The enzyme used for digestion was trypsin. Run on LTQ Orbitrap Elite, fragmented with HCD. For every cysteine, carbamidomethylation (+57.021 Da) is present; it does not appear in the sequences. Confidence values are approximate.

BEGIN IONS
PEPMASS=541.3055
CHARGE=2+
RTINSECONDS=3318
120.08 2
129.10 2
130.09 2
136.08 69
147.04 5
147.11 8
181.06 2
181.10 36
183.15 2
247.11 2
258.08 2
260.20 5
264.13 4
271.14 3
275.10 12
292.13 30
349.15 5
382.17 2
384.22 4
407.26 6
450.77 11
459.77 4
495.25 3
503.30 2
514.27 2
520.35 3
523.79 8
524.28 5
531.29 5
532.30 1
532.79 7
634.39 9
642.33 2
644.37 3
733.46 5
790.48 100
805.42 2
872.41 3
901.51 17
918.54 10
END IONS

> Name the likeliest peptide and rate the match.
YQGVNLFIK
Probability: 0.99
Other candidates: none found

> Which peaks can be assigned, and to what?
immonium F = 120.08, y1-H2O+ = 129.10, y1-NH3+ = 130.09, immonium Y = 136.08, y1+ = 147.11, y2+ = 260.20, a2+ = 264.13, int. GVN = 271.14, b2-NH3+ = 275.10, b2+ = 292.13, b3+ = 349.15, int. GVNL = 384.22, y3+ = 407.26, y8++ = 459.77, y4+ = 520.35, prec-H2O++ = 532.30, prec-NH3++ = 532.79, y5+ = 634.39, y6+ = 733.46, y7+ = 790.48, y8-NH3+ = 901.51, y8+ = 918.54

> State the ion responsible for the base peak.
Assignment for m/z 790.48: y7+, i.e. the last 7 residues (GVNLFIK), charge 1+.